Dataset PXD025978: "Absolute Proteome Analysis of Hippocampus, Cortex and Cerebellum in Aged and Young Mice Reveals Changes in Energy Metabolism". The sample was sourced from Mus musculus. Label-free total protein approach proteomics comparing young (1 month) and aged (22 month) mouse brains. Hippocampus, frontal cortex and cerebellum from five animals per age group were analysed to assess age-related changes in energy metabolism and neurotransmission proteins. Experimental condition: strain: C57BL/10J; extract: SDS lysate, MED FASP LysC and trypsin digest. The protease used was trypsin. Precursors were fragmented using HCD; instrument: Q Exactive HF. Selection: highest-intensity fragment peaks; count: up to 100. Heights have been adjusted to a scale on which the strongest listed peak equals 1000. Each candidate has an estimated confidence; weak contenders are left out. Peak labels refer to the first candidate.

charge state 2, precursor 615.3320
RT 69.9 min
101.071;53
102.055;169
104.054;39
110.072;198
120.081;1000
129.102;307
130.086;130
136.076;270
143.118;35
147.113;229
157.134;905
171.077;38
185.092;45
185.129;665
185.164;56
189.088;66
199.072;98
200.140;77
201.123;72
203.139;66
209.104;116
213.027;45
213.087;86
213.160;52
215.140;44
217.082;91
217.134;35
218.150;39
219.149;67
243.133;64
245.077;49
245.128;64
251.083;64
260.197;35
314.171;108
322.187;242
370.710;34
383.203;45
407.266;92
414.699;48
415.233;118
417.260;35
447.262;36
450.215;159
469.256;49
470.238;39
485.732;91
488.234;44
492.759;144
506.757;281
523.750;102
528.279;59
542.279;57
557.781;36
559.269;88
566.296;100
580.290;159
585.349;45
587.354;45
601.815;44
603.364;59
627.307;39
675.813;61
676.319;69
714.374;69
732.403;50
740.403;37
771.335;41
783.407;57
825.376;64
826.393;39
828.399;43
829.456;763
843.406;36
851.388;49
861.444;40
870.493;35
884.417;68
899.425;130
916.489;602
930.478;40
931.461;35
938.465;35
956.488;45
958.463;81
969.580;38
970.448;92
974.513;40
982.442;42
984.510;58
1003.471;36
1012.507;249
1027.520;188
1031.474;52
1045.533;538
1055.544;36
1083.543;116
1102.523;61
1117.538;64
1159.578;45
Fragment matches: 102.06: imm E, 120.08: imm F, 157.13: a2, 185.09: internal SP, 185.13: b2, 189.09: internal ES-CO, 199.07: internal ES-H2O, 203.14: y2, 215.14: internal LE-CO, 217.08: internal ES, 217.13: internal PF-CO, 243.13: internal LE, 245.13: internal PF, 314.17: b3, 383.20: b7-H2O++, 415.23: y7++, 447.26: y4, 470.24: internal SPER, 603.36: y5, 627.31: b6, 732.40: y6, 783.41: b7, 829.46: y7, 916.49: y8, 1027.52: b9, 1045.53: y9
Possible identities:
  ALESPERPFLA	confident, 99%
Modified residues: none | Error: +3.5 ppm | Cleavages seen: 7 of 10 | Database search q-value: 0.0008 | Species: Mus musculus | Observed mass: 1228.649 Da | Order not fixed by the main ion series: A1-L2, P8-F9, L10-A11